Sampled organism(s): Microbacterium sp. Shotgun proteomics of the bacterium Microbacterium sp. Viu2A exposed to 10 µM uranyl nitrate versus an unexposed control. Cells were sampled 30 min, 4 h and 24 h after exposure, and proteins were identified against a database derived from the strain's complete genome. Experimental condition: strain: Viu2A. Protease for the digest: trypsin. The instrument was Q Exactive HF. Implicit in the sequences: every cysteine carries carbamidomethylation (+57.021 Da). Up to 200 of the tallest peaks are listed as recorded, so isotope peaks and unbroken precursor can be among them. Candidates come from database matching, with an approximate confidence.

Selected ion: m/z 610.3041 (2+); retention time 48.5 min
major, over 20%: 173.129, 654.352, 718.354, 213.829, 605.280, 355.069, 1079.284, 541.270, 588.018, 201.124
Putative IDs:
1. TVDSVLGPEM[Oxidation]R (90%)
Calculated mass: 1218.5914 Da
Mass error: +1.8 ppm
Order not fixed by the main ion series: T1-V2, D3-V5, G7-R11
Fragment matches: y5 605.280 | y6 718.354 | b2 201.124 | y5-CH4SO 541.270 | b7-H2O 654.352 | a2 173.129